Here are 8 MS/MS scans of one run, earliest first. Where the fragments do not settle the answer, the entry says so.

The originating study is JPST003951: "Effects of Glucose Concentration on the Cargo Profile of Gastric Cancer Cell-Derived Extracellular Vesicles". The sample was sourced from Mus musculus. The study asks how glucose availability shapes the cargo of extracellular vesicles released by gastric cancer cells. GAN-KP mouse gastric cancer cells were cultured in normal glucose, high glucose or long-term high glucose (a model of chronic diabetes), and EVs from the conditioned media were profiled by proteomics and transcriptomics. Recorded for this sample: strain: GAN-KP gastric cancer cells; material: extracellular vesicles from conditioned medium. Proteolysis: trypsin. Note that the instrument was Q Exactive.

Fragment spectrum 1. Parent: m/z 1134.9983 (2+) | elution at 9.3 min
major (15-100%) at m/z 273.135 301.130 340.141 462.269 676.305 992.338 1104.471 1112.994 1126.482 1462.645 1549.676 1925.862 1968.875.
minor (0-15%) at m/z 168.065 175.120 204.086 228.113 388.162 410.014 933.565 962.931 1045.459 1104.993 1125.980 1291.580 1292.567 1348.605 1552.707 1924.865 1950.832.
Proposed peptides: unidentified

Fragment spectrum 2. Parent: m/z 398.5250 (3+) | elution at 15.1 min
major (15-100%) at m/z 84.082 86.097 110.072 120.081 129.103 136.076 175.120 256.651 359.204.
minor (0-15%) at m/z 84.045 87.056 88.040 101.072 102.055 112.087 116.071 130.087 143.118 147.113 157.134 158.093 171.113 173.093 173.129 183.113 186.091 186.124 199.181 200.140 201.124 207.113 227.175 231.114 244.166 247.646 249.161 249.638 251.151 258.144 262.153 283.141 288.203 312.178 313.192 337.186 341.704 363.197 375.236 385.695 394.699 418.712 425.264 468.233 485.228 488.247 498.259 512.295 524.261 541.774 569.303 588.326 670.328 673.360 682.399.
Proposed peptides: unassigned

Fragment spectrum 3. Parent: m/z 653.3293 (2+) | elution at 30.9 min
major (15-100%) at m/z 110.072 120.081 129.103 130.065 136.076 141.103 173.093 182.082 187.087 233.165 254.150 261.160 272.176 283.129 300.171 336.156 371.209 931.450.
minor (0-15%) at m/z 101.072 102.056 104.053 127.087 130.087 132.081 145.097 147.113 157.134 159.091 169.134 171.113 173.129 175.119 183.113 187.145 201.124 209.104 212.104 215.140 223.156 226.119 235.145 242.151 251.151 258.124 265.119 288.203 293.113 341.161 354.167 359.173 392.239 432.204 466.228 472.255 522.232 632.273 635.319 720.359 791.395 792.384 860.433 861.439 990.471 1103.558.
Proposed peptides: unassigned

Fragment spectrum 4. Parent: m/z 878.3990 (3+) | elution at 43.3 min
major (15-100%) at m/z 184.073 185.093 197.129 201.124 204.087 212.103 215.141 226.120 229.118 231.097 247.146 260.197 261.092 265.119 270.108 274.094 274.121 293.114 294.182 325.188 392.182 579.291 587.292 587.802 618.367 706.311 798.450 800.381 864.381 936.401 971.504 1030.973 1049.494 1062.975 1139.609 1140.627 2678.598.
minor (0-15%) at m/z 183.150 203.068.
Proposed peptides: no reliable match

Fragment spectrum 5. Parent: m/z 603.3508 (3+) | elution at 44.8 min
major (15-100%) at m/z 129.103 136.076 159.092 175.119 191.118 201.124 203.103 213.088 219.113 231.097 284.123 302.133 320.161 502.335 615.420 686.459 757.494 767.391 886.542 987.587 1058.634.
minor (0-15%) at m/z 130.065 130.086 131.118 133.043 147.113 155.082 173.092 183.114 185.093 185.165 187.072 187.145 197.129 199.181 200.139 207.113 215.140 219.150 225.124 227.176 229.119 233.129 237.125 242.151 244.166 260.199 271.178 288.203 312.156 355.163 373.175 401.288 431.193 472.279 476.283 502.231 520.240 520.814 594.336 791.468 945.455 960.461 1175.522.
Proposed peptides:
  EPGARPALLQARM[Oxidation]ILR, probability 55%
Matched peaks:
175.119  y1
271.178  y2-NH3
284.123  b3
288.203  y2
355.163  b4
401.288  y3
791.468  y14++

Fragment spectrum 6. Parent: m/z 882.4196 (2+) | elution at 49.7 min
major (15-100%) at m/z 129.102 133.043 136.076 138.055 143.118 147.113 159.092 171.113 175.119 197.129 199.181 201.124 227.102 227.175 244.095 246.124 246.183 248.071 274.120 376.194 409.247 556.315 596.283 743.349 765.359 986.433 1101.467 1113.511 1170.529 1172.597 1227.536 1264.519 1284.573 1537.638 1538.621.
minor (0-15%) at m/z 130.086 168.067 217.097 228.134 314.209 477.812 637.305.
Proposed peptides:
  AVFDC[Carbamidomethyl]SAENTLFYVK, probability 85%
Elemental formula: C80H118N18O25S
Monoisotopic mass: 1762.8236 Da
Order not shown by the fragments: A1-V2, F3-L11
Matched peaks:
129.102  y1-H2O
130.086  y1-NH3
133.043  imm(C(cam))
136.076  imm(Y)
143.118  a2
147.113  y1
171.113  b2
246.183  y2
409.247  y3
556.315  y4

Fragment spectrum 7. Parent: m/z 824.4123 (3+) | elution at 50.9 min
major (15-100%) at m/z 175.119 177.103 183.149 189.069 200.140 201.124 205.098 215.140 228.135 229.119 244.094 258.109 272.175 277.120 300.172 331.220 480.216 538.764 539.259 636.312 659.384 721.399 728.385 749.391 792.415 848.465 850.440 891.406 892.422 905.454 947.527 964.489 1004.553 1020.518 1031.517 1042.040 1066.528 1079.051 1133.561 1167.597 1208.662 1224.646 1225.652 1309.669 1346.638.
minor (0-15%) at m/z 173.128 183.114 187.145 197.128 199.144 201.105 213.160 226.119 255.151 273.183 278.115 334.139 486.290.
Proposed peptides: no reliable match

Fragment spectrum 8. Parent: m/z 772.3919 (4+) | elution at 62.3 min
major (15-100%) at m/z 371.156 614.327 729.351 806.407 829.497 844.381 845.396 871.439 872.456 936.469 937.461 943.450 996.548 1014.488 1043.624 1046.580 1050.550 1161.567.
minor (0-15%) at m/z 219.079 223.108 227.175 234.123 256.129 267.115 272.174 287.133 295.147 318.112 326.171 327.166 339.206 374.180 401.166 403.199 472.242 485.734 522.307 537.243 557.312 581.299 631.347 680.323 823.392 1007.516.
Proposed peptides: unidentified